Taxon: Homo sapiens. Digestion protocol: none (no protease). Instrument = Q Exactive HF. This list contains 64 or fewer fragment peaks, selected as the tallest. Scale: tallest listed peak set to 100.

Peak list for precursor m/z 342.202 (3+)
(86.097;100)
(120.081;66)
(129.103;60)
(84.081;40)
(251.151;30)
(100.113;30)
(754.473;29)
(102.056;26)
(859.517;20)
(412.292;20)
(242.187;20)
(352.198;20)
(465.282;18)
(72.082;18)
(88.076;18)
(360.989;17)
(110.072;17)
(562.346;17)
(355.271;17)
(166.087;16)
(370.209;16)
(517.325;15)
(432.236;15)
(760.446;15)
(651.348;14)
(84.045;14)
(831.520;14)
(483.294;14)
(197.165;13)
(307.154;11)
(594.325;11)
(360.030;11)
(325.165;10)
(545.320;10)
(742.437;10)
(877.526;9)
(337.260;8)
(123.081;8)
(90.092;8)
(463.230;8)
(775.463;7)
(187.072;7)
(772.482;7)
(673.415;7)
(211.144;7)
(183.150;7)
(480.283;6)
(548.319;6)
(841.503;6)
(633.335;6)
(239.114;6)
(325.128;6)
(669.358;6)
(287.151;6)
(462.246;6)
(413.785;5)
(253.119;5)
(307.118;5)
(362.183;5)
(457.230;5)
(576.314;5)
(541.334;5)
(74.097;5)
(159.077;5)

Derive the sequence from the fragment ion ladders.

The precursor at m/z 342.202 with charge 3+ has a neutral mass of 1023.584 Da.

Series: y; read from: C-terminus; start: water plus a proton (19.018):
y1 166.087: +147.069 = F
y2 253.119: +87.032 = S
y4 480.283: +227.164 = a gap consistent with K + V
y 877.526: +397.243 = a stretch of undetermined residues
Last y ion to MH+: 147.07 = F

b ladder, starting at 1.007 for a proton, read from the N-terminus:
b 432.236: +431.229 = a stretch of undetermined residues
b 545.320: +113.084 = L/I
b 673.415: +128.095 = K
b 772.482: +99.067 = V
b 859.517: +87.035 = S
(MH+ - H2O) less the final b ion: 147.06 = F

The complement of y 877.526 lies 284.16 from b 432.236: a gap consistent with Q + R

Partial sequence: F{284.16}LKVSF. Any L could be I.

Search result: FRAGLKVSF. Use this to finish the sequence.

284.16 = RAG (calculated 284.160)
Peptide mass: 1023.587 Da (calculated).

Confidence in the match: high, 95%
Assigned peaks:
  86.10 L/I immonium
  120.08 F immonium
  84.08 K-NH3 immonium
  754.47 b7-H2O
  859.52 b8
  72.08 V immonium
  166.09 y1
  517.33 a5
  432.24 b4
  831.52 a8
  545.32 b5
  877.53 y8
  772.48 b7
  673.42 b6
  480.28 y4
  841.50 b8-H2O
  287.15 b2-NH3
  253.12 y2